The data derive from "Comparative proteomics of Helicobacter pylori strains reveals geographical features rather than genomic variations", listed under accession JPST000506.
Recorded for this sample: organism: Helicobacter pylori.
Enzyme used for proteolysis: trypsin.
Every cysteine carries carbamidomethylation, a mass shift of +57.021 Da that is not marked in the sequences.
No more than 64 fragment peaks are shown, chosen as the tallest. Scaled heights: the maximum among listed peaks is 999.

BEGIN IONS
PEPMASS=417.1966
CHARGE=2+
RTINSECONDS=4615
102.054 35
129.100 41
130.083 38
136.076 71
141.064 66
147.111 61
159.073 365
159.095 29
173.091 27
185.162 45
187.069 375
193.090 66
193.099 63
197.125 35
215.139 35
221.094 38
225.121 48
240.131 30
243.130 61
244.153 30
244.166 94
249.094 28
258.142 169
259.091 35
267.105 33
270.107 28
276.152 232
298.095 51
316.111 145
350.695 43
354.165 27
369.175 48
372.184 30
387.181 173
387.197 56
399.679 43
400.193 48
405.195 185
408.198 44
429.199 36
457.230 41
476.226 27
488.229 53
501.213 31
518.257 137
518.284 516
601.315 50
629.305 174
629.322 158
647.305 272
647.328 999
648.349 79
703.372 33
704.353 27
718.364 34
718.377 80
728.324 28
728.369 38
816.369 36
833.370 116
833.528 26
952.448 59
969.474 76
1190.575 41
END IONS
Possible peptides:
1. DAELEEK [0.99]
Mods: none; Molecular formula: C34H56N8O16; Calculated monoisotopic mass: 832.3814 Da; Precursor error: -3.3 ppm; Cleavages seen: 6 of 6; Protein: Proline--tRNA ligase (proS, A0ABD7CC06); Species: Helicobacter pylori; Stretches of unproven order: none
Peak labels: y(1) (147.111) | y(2) (276.152) | y(3) (405.195) | y(4) (518.284) | y(5) (647.328) | y(6) (718.364) | b(2) (187.069) | b(3) (316.111) | b(4) (429.199) | y(1)-H2O (129.100) | y(2)-H2O (258.142) | y(3)-H2O (387.181) | y(5)-H2O (629.322) | a(2) (159.073) | p-H2O²⁺ (408.198) | internal-EL-CO (215.139) | internal-EL-H2O (225.121) | internal-EL (243.130) | internal-EE (259.091) | internal-ELEE (501.213) | Imm-E (102.054)